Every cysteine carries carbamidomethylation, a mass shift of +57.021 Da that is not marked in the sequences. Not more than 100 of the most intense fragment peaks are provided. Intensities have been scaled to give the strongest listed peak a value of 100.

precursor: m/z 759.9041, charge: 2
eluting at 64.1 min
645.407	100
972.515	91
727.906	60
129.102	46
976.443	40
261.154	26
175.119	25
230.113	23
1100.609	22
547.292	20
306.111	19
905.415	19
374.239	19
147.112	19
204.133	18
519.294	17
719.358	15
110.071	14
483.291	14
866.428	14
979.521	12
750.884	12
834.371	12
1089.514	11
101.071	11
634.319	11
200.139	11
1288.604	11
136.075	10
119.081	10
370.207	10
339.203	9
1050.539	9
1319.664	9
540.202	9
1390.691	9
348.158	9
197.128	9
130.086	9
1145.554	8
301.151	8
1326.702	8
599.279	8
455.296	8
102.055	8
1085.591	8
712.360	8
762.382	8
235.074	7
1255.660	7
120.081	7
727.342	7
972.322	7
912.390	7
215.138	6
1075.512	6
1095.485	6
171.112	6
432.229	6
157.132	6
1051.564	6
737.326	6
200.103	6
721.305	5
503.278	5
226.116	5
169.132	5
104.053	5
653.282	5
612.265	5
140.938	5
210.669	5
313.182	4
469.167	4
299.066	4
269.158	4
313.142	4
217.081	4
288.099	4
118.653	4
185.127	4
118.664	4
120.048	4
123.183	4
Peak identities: y1 +K = 147.112, y2 +G = 204.133, y3 +G = 261.154, y4 +L = 374.239, y5 +E = 503.278, y6 +M = 634.319, y7 +Q = 762.382, y9 +PL = 972.515, y10 +I = 1085.591, y12 +SM(+15.99) = 1319.664, y13 +A = 1390.691, b2 +KA = 200.139, b5 +SM(+15.99)I = 547.292, b10 = 1145.554, y1-H2O = 129.102, y1-NH3 = 130.086, y12-CH4SO = 1255.660, y13-CH4SO = 1326.702, b3-H2O = 269.158, b5-CH4SO = 483.291, b7-H2O 2+ = 370.207, a5 = 519.294, prec-CH4SO 2+ = 727.906, prec-H2O 2+ = 750.884, internal ASM(+15.99)-H2O = 288.099, internal ASM(+15.99) = 306.111, internal PLQ = 339.203, internal SM(+15.99)I = 348.158, internal PLQME = 599.279, imm(Q) = 101.071, imm(E) = 102.055, imm(M) = 104.053
Suggested sequence: KASM(+15.99)IPLQMELGGK
Posterior probability: 99%
Runners-up: n/a
Mods: oxidation on M4; Molecular formula: C65H115N17O20S2; Theoretical neutral mass: 1517.7946 Da; Intensity explained: 49%; Bond coverage: 11 of 13; Neutral mass: 1517.794 Da
Looks chimeric with: DESHALFSSDAIAR, 2+, precursor 759.86. Ions: y1 = 175.119, b4 = 469.167, b5 = 540.202, b6 = 653.282, y8 = 866.428, y9 = 979.521

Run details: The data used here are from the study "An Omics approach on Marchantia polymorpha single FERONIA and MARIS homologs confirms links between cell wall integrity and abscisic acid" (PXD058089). Derived from Marchantia polymorpha. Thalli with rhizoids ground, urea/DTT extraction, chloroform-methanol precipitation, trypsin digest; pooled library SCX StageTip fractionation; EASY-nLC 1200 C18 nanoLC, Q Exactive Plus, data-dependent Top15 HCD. The sample: run type: fraction series; material: thallus with rhizoids; pooled conditions: Tak-1, Tak-2, Mpfer-1, Mpmri-1; extract: strong cation exchange fractionation; fraction: SCX fraction 7. Protease: trypsin. Acquisition details: instrument Q Exactive Plus, fragmentation HCD.